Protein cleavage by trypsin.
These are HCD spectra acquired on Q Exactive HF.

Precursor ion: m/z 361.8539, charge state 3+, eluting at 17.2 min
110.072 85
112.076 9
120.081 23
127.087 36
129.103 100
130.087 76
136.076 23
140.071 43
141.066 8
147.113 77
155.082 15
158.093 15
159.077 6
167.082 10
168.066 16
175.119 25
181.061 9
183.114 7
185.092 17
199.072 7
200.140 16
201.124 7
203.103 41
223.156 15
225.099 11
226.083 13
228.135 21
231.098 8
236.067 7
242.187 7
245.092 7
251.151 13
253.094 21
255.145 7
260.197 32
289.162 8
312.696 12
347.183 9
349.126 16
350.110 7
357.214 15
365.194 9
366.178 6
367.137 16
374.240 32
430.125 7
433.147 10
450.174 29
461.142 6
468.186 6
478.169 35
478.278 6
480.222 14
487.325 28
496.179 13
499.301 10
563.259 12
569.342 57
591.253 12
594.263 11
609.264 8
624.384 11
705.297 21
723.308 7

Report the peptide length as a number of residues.
A total of 9 residues.

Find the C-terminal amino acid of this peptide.
Lysine (K)

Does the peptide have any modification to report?
No modifications to list.

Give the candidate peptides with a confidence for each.
TENDHINLK - 99%

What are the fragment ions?
- imm H, 110.072
- y1-H2O+, 129.103
- y1-NH3+, 130.087
- y1+, 147.113
- a2+, 203.103
- b2+, 231.098
- y2-H2O+, 242.187
- y2+, 260.197
- y5++, 312.696
- y3-NH3+, 357.214
- internal-HIN, 365.194
- internal-DHI, 366.178
- internal-NDH, 367.137
- y3+, 374.240
- internal-HINL, 478.278
- internal-NDHI, 480.222
- y4+, 487.325
- internal-ENDH, 496.179
- y5+, 624.384